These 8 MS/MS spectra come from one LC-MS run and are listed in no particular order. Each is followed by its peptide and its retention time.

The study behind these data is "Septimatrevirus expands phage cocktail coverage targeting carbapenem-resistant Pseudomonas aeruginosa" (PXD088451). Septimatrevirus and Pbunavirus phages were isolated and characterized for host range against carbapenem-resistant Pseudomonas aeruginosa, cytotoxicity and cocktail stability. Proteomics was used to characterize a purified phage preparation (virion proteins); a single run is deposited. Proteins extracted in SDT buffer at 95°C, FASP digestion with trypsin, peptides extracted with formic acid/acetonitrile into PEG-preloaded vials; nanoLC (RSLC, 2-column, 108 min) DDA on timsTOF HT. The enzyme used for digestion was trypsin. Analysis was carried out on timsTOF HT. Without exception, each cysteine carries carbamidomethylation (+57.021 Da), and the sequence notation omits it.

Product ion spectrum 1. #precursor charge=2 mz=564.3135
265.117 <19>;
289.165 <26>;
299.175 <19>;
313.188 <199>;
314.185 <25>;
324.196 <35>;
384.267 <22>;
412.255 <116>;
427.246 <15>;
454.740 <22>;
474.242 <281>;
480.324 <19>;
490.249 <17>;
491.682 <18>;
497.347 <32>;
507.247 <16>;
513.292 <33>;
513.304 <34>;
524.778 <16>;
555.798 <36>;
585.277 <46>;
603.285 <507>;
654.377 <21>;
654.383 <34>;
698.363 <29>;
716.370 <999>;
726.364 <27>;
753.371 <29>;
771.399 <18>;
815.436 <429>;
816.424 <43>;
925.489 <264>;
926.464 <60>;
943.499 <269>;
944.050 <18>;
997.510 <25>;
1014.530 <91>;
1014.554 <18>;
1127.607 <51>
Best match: LAQVLEGQGGR
Posterior probability: 99%
Could also be: n/a
Assignments:
265.117 <19> "?";
289.165 <26> "y3";
299.175 <19> "?";
313.188 <199> "b3";
314.185 <25> "?";
324.196 <35> "?";
384.267 <22> "?";
412.255 <116> "b4";
427.246 <15> "?";
454.740 <22> "?";
474.242 <281> "y5";
480.324 <19> "?";
490.249 <17> "?";
491.682 <18> "?";
497.347 <32> "?";
507.247 <16> "?";
513.292 <33> "?";
513.304 <34> "?";
524.778 <16> "?";
555.798 <36> "precursor-NH3^2";
585.277 <46> "y6-H2O";
603.285 <507> "y6";
654.377 <21> "?";
654.383 <34> "b6";
698.363 <29> "y7-H2O";
716.370 <999> "y7";
726.364 <27> "?";
753.371 <29> "?";
771.399 <18> "?";
815.436 <429> "y8";
816.424 <43> "?";
925.489 <264> "y9-H2O";
926.464 <60> "y9-NH3";
943.499 <269> "y9";
944.050 <18> "?";
997.510 <25> "y10-NH3";
1014.530 <91> "y10";
1014.554 <18> "?";
1127.607 <51> "?"
Retention time: 40.0 min

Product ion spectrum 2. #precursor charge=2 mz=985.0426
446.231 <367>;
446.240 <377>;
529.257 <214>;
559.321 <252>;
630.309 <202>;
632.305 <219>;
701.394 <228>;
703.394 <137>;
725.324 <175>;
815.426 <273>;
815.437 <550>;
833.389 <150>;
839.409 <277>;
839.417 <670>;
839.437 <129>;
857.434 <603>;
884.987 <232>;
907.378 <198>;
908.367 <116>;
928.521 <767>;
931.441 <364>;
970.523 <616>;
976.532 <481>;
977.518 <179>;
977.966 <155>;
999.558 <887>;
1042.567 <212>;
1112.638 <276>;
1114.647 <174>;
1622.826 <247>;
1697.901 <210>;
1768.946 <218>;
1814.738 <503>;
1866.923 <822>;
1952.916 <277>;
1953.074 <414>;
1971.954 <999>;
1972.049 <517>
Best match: SIAEQTNLLALNAAIEAAR
Posterior probability: 99%
Could also be: n/a
Assignments:
446.231 <367> "?";
446.240 <377> "y4";
529.257 <214> "b5";
559.321 <252> "y5";
630.309 <202> "b6";
632.305 <219> "?";
701.394 <228> "y7";
703.394 <137> "?";
725.324 <175> "?";
815.426 <273> "?";
815.437 <550> "y8";
833.389 <150> "?";
839.409 <277> "?";
839.417 <670> "b8-H2O";
839.437 <129> "?";
857.434 <603> "b8";
884.987 <232> "y17^2";
907.378 <198> "?";
908.367 <116> "?";
928.521 <767> "y9";
931.441 <364> "?";
970.523 <616> "b9";
976.532 <481> "precursor-NH3^2";
977.518 <179> "?";
977.966 <155> "?";
999.558 <887> "y10";
1042.567 <212> "?";
1112.638 <276> "y11";
1114.647 <174> "?";
1622.826 <247> "?";
1697.901 <210> "y16";
1768.946 <218> "y17";
1814.738 <503> "?";
1866.923 <822> "?";
1952.916 <277> "?";
1953.074 <414> "?";
1971.954 <999> "?";
1972.049 <517> "?"
Retention time: 85.2 min

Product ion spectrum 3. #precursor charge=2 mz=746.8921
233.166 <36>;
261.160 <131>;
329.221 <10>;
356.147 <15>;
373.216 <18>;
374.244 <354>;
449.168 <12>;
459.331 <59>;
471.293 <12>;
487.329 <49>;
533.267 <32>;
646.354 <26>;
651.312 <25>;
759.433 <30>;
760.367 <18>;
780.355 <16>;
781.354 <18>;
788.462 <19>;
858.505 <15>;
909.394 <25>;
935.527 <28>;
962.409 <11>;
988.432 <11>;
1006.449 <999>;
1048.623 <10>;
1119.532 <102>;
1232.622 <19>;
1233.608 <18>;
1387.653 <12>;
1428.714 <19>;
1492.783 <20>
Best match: LFLIPEEYDTPR
Posterior probability: 99%
Could also be: n/a
Assignments:
233.166 <36> "a2";
261.160 <131> "b2";
329.221 <10> "?";
356.147 <15> "internal PEE";
373.216 <18> "y3";
374.244 <354> "b3";
449.168 <12> "?";
459.331 <59> "a4";
471.293 <12> "?";
487.329 <49> "b4";
533.267 <32> "?";
646.354 <26> "?";
651.312 <25> "y5";
759.433 <30> "?";
760.367 <18> "?";
780.355 <16> "y6";
781.354 <18> "?";
788.462 <19> "?";
858.505 <15> "?";
909.394 <25> "y7";
935.527 <28> "?";
962.409 <11> "?";
988.432 <11> "y8-H2O";
1006.449 <999> "y8";
1048.623 <10> "?";
1119.532 <102> "y9";
1232.622 <19> "y10";
1233.608 <18> "?";
1387.653 <12> "?";
1428.714 <19> "?";
1492.783 <20> "?"
Likely also present: DWEGM(ox)VLLSSSPR, charge 2, m/z 746.86; its peaks: y5 533.267, y6 646.354, y7 759.433, y8 858.505
Retention time: 78.1 min

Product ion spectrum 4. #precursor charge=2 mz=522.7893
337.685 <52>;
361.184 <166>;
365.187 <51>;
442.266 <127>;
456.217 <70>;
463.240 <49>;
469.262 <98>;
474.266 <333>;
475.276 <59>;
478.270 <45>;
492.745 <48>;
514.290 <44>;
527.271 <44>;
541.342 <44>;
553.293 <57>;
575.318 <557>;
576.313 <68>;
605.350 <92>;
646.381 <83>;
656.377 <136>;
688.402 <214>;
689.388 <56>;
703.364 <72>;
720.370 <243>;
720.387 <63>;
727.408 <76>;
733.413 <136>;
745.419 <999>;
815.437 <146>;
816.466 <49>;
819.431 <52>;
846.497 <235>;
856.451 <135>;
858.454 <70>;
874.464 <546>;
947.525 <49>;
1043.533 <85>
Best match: GLEGLTLEGR
Posterior probability: 99%
Could also be: n/a
Assignments:
337.685 <52> "?";
361.184 <166> "y3";
365.187 <51> "?";
442.266 <127> "?";
456.217 <70> "?";
463.240 <49> "?";
469.262 <98> "?";
474.266 <333> "y4";
475.276 <59> "?";
478.270 <45> "?";
492.745 <48> "?";
514.290 <44> "?";
527.271 <44> "?";
541.342 <44> "?";
553.293 <57> "b6-H2O";
575.318 <557> "y5";
576.313 <68> "?";
605.350 <92> "?";
646.381 <83> "?";
656.377 <136> "?";
688.402 <214> "y6";
689.388 <56> "?";
703.364 <72> "?";
720.370 <243> "?";
720.387 <63> "?";
727.408 <76> "y7-H2O";
733.413 <136> "?";
745.419 <999> "y7";
815.437 <146> "?";
816.466 <49> "?";
819.431 <52> "?";
846.497 <235> "?";
856.451 <135> "y8-H2O";
858.454 <70> "?";
874.464 <546> "y8";
947.525 <49> "?";
1043.533 <85> "?"
Retention time: 56.7 min

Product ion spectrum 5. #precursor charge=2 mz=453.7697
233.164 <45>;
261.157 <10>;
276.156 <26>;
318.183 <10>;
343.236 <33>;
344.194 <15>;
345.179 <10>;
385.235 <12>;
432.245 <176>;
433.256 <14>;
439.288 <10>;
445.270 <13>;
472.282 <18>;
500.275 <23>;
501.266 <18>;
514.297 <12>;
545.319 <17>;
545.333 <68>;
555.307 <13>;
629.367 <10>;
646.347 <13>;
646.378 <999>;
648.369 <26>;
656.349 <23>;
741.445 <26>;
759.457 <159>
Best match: FITLGVEK
Posterior probability: 99%
Could also be: n/a
Assignments:
233.164 <45> "a2";
261.157 <10> "b2";
276.156 <26> "y2";
318.183 <10> "?";
343.236 <33> "?";
344.194 <15> "b3-H2O";
345.179 <10> "?";
385.235 <12> "?";
432.245 <176> "y4";
433.256 <14> "?";
439.288 <10> "?";
445.270 <13> "?";
472.282 <18> "?";
500.275 <23> "?";
501.266 <18> "?";
514.297 <12> "b5-H2O";
545.319 <17> "?";
545.333 <68> "y5";
555.307 <13> "?";
629.367 <10> "?";
646.347 <13> "?";
646.378 <999> "y6";
648.369 <26> "?";
656.349 <23> "?";
741.445 <26> "y7-H2O";
759.457 <159> "y7"
Retention time: 71.3 min

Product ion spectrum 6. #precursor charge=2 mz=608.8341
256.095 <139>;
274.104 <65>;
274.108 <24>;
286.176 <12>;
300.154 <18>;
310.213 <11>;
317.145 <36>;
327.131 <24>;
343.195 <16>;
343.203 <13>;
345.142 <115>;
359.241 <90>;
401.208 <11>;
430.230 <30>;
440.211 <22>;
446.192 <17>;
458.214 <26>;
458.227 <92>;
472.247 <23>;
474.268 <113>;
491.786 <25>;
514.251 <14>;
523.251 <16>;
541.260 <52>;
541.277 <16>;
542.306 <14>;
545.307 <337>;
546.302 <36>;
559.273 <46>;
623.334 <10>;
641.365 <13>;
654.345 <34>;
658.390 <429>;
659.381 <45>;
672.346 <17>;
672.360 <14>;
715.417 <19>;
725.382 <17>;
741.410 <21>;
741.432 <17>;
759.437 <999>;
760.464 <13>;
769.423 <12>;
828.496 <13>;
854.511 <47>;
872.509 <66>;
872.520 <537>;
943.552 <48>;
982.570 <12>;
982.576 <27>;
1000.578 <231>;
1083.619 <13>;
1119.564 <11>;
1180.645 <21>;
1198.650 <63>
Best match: DTGALTLADALR
Posterior probability: 99%
Could also be: n/a
Assignments:
256.095 <139> "b3-H2O";
274.104 <65> "b3";
274.108 <24> "?";
286.176 <12> "internal ALT";
300.154 <18> "internal LAD";
310.213 <11> "?";
317.145 <36> "a4";
327.131 <24> "b4-H2O";
343.195 <16> "internal TGAL";
343.203 <13> "?";
345.142 <115> "b4";
359.241 <90> "y3";
401.208 <11> "?";
430.230 <30> "a5";
440.211 <22> "b5-H2O";
446.192 <17> "?";
458.214 <26> "?";
458.227 <92> "b5";
472.247 <23> "?";
474.268 <113> "y4";
491.786 <25> "y10-H2O^2";
514.251 <14> "?";
523.251 <16> "?";
541.260 <52> "b6-H2O";
541.277 <16> "?";
542.306 <14> "?";
545.307 <337> "y5";
546.302 <36> "?";
559.273 <46> "b6";
623.334 <10> "?";
641.365 <13> "y6-NH3";
654.345 <34> "b7-H2O";
658.390 <429> "y6";
659.381 <45> "?";
672.346 <17> "?";
672.360 <14> "b7";
715.417 <19> "?";
725.382 <17> "b8-H2O";
741.410 <21> "?";
741.432 <17> "y7-H2O";
759.437 <999> "y7";
760.464 <13> "?";
769.423 <12> "?";
828.496 <13> "?";
854.511 <47> "y8-H2O";
872.509 <66> "?";
872.520 <537> "y8";
943.552 <48> "y9";
982.570 <12> "y10-H2O";
982.576 <27> "?";
1000.578 <231> "y10";
1083.619 <13> "y11-H2O";
1119.564 <11> "?";
1180.645 <21> "?";
1198.650 <63> "?"
Retention time: 72.1 min

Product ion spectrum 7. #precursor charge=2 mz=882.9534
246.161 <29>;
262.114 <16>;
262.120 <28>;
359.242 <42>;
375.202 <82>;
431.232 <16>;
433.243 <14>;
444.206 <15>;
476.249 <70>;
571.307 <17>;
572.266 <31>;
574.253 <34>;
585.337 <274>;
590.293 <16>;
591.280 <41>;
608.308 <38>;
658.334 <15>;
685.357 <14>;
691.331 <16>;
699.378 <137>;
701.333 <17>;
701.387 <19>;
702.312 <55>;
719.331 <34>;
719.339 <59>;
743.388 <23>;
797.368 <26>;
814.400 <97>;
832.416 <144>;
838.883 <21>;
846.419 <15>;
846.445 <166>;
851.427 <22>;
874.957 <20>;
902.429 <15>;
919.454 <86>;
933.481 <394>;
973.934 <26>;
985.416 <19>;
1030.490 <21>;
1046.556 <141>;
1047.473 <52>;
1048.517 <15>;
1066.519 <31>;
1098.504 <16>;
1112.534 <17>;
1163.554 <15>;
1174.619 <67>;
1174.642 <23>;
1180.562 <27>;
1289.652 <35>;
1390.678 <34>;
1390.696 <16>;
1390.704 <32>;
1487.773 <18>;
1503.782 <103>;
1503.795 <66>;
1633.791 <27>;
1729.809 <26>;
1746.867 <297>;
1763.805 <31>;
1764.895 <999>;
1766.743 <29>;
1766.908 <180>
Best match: FNLTDQLSFNPEIAR
Posterior probability: 99%
Could also be: n/a
Assignments:
246.161 <29> "?";
262.114 <16> "?";
262.120 <28> "b2";
359.242 <42> "y3";
375.202 <82> "b3";
431.232 <16> "?";
433.243 <14> "?";
444.206 <15> "internal NLTD";
476.249 <70> "b4";
571.307 <17> "?";
572.266 <31> "?";
574.253 <34> "b5-NH3";
585.337 <274> "y5";
590.293 <16> "?";
591.280 <41> "b5";
608.308 <38> "?";
658.334 <15> "?";
685.357 <14> "?";
691.331 <16> "?";
699.378 <137> "y6";
701.333 <17> "b6-H2O";
701.387 <19> "?";
702.312 <55> "b6-NH3";
719.331 <34> "?";
719.339 <59> "b6";
743.388 <23> "y13-H2O^2";
797.368 <26> "?";
814.400 <97> "b7-H2O";
832.416 <144> "b7";
838.883 <21> "?";
846.419 <15> "?";
846.445 <166> "y7";
851.427 <22> "?";
874.957 <20> "?";
902.429 <15> "b8-NH3";
919.454 <86> "b8";
933.481 <394> "y8";
973.934 <26> "?";
985.416 <19> "?";
1030.490 <21> "?";
1046.556 <141> "y9";
1047.473 <52> "?";
1048.517 <15> "b9-H2O";
1066.519 <31> "b9";
1098.504 <16> "?";
1112.534 <17> "?";
1163.554 <15> "b10-NH3";
1174.619 <67> "y10";
1174.642 <23> "?";
1180.562 <27> "b10";
1289.652 <35> "y11";
1390.678 <34> "?";
1390.696 <16> "y12";
1390.704 <32> "?";
1487.773 <18> "?";
1503.782 <103> "y13";
1503.795 <66> "?";
1633.791 <27> "?";
1729.809 <26> "?";
1746.867 <297> "?";
1763.805 <31> "?";
1764.895 <999> "precursor";
1766.743 <29> "?";
1766.908 <180> "?"
Retention time: 80.8 min

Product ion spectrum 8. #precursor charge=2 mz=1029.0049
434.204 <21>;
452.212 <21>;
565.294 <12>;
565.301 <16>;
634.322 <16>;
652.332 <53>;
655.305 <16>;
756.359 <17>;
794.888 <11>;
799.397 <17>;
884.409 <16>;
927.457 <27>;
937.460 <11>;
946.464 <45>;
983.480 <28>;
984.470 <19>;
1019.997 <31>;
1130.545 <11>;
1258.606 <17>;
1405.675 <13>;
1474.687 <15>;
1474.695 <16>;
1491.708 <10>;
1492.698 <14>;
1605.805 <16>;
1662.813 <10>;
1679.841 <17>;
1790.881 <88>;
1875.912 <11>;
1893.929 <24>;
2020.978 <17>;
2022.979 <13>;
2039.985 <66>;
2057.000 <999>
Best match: KPDNAETQVFQFSLGQTF
Posterior probability: 99%
Could also be: n/a
Assignments:
434.204 <21> "y4-H2O";
452.212 <21> "y4";
565.294 <12> "?";
565.301 <16> "y5";
634.322 <16> "y6-H2O";
652.332 <53> "y6";
655.305 <16> "b6";
756.359 <17> "b7";
794.888 <11> "b14-NH3^2";
799.397 <17> "y7";
884.409 <16> "b8";
927.457 <27> "y8";
937.460 <11> "b17-H2O^2";
946.464 <45> "b17^2";
983.480 <28> "b9";
984.470 <19> "?";
1019.997 <31> "precursor-H2O^2";
1130.545 <11> "b10";
1258.606 <17> "b11";
1405.675 <13> "b12";
1474.687 <15> "?";
1474.695 <16> "b13-H2O";
1491.708 <10> "?";
1492.698 <14> "b13";
1605.805 <16> "b14";
1662.813 <10> "b15";
1679.841 <17> "?";
1790.881 <88> "b16";
1875.912 <11> "?";
1893.929 <24> "?";
2020.978 <17> "?";
2022.979 <13> "?";
2039.985 <66> "?";
2057.000 <999> "precursor"
Retention time: 86.6 min